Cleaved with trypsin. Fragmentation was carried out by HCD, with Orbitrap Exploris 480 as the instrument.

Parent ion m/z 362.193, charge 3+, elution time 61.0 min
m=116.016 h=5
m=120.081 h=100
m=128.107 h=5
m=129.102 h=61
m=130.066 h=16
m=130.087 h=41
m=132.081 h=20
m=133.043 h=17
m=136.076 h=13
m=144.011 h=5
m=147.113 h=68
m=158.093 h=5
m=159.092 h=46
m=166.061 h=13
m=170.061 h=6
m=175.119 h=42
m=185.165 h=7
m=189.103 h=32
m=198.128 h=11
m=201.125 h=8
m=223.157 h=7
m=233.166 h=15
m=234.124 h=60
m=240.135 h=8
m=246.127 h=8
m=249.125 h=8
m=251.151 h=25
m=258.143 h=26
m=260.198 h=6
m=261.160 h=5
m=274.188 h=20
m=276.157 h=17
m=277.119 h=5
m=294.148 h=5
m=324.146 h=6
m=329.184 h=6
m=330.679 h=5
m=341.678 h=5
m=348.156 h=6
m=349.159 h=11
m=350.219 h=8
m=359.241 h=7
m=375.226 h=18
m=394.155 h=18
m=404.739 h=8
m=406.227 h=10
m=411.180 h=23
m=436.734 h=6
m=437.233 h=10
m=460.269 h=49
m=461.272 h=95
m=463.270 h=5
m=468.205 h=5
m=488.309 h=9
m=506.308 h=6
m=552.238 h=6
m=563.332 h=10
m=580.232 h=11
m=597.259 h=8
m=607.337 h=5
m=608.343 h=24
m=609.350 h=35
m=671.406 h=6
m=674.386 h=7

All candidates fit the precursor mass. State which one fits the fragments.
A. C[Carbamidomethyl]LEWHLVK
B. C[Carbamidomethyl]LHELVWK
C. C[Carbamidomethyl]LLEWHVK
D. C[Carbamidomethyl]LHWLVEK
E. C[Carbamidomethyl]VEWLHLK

Final answer: D, C[Carbamidomethyl]LHWLVEK.

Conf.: confident
Fragment ions: 147.113 = y1, 129.102 = y1-18, 159.092 = immonium W, 130.087 = y1-17, 258.143 = y2-18, 411.180 = b3, 375.226 = y3, 133.043 = a1, 276.157 = y2, 130.066 = y2-17^2, 406.227 = y6^2, 437.233 = int. LHW, 488.309 = y4, 246.127 = a2, 597.259 = b4, 674.386 = y5, 329.184 = y5-17^2